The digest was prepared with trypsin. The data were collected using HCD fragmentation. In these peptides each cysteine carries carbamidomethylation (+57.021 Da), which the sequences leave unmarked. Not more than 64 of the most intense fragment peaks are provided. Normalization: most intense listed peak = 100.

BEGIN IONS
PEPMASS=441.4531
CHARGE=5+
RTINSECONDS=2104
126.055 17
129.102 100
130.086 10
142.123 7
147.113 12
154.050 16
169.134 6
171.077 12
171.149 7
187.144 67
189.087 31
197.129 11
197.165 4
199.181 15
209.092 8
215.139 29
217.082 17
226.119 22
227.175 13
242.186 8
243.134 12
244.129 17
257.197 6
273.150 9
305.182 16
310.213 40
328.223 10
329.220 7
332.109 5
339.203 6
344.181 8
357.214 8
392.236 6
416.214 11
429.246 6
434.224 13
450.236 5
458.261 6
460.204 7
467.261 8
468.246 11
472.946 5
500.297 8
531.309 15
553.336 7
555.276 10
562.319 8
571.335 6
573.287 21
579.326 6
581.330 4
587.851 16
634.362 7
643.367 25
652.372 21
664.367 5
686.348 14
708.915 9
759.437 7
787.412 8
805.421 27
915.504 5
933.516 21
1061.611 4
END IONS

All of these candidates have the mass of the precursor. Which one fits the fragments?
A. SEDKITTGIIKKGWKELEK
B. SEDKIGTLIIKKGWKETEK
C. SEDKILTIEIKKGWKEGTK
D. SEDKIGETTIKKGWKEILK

Option C. Matched b and y ions: 6 for A, 6 for B, 20 for C and 7 for D.

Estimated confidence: near certain, 99%
Fragment matches:
  129.102 y1-H2O
  187.144 internal LT-CO
  310.213 internal ILT-H2O
  189.087 a2
  215.139 internal LT
  805.421 y7
  643.367 y11-H2O++
  573.287 b5
  652.372 y11++
  933.516 y8
  244.129 internal DK
  217.082 b2
  305.182 y3
  587.851 y10++
  199.181 internal IL-CO
  531.309 y9++
  434.224 y4
  227.175 internal IL
  147.113 y1
  243.134 internal IE
  197.129 internal LT-H2O
  416.214 y4-H2O
  130.086 y1-NH3
  328.223 internal ILT
  555.276 b5-H2O
  273.150 y5-NH3++
  708.915 y12++
  467.261 y8++
  242.186 internal KI
  562.319 y5
  357.214 internal DKI
  787.412 b7
  344.181 internal TIE
  500.297 internal KKGW
  460.204 b4
  759.437 y13++
  257.197 internal KK
  458.261 y8-H2O++
  392.236 y10+++
  915.504 y8-H2O
  472.946 y12+++
  332.109 b3
  1061.611 y9